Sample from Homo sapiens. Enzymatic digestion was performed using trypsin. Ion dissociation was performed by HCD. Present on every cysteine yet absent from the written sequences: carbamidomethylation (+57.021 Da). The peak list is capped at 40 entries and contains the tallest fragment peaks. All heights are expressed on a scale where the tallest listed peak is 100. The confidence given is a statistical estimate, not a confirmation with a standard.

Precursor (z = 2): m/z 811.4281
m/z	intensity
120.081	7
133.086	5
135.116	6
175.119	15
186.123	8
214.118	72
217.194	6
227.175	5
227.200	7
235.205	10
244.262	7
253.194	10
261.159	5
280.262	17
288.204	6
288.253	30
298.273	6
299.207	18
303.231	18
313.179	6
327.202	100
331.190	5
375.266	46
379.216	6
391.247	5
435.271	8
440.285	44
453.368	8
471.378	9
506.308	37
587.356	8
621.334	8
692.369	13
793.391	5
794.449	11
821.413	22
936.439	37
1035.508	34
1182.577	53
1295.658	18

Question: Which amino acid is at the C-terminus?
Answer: R, that is, arginine.

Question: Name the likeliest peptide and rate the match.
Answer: [Carbamyl]-GLLLFVDEADAFLR
Confidence: near certain, 99%

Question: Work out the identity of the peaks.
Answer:
imm F 120.081
y1 175.119
a2 186.123
b2 214.118
int LL 227.175
int LF 261.159
y2 288.204
a3 299.207
b3 327.202
y3 435.271
b4 440.285
y4 506.308
b5 587.356
y5 621.334
y6 692.369
y7 821.413
y8 936.439
y9 1035.508
y10 1182.577
y11 1295.658

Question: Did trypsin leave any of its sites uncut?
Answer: No site was missed.

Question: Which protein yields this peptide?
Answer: ATPase family AAA domain-containing protein 3A (ATAD3A, Q9NVI7), residues 405 to 418; the same sequence is also encoded elsewhere (other genes: 1).

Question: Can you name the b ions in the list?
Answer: b2, b3, b4 and b5.

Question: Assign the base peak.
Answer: m/z 327.202 is due to b3, that is, the first 3 residues (GLL), charge 1+.